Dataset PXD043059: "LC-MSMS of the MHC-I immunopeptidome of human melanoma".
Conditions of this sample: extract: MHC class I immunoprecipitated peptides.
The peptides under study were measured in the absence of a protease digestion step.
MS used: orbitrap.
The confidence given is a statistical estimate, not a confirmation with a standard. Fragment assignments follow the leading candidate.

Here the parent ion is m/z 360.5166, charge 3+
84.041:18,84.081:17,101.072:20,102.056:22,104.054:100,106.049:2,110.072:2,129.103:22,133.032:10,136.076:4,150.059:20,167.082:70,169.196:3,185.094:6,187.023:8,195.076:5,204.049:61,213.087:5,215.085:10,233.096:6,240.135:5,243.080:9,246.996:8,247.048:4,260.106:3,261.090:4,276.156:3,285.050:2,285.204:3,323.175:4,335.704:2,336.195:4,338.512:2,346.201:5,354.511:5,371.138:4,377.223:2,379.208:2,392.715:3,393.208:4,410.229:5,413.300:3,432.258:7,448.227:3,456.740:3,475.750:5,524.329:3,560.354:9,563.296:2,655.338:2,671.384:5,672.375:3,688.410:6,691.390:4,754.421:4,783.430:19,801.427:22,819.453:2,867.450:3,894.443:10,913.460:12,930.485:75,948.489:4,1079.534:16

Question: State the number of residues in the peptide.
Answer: Residue count: 8.

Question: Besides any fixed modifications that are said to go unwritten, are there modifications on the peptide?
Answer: None.

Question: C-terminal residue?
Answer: M, that is, methionine.

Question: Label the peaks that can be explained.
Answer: 84.08 is K-17 immonium; 101.07 is Q immonium; 102.06 is a1; 104.05 is M immonium; 150.06 is y1; 233.10 is a2; 243.08 is b2-18; 260.11 is int(MQ); 261.09 is b2; 285.20 is int(KR); 346.20 is y5(2+); 354.51 is p-18(3+); 371.14 is b3-18; 392.72 is b6-17(2+); 410.23 is y6(2+); 413.30 is int(KRK); 456.74 is b7-18(2+); 475.75 is y7(2+); 563.30 is y4; 655.34 is b5-18; 691.39 is y5; 783.43 is b6-18; 819.45 is y6; 913.46 is b7-17; 930.49 is b7; 1079.53 is p

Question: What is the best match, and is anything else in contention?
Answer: EMQKRKEM
ID confidence: firm, 99%

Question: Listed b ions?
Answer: b2 and b7.

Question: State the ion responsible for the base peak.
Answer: The m/z 104.054 peak is M immonium, meaning the immonium ion of methionine.

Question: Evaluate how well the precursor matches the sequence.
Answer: Expected m/z 360.5161; deviation +1.5 ppm.

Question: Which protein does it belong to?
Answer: Splicing factor, proline- and glutamine-rich (SFPQ, P23246), residues 556 to 563.